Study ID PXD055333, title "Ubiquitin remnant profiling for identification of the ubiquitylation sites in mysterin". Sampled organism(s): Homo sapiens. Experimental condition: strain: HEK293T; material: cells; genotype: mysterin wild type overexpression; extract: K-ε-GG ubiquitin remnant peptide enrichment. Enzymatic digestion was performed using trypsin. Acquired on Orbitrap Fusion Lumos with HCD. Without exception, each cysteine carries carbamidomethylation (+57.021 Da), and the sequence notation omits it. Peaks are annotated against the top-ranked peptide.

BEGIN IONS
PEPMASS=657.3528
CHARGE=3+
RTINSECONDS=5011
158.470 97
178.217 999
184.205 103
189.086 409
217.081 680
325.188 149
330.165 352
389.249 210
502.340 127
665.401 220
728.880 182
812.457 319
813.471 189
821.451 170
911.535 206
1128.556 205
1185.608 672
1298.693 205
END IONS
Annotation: 389.249: y2, 502.340: y3, 665.401: y4, 812.457: y5, 911.535: y6, 1185.608: y9, 1298.693: y10, 728.880: y12²⁺, 217.081: b2, 330.165: b3, 189.086: a2
ID: SELALSALGGCVFYLK(+114.04)K - 98%
Molecular formula: C89H144N22O26S; Error: +1.2 ppm; Share of listed intensity explained: 65%; Cleavages seen: 10 of 16; Protein's organism: Homo sapiens; Observed mass: 1969.037 Da; Residues the ladder does not order: S1-E2, A4-L5, S6-A7, G9-C11, K16-K17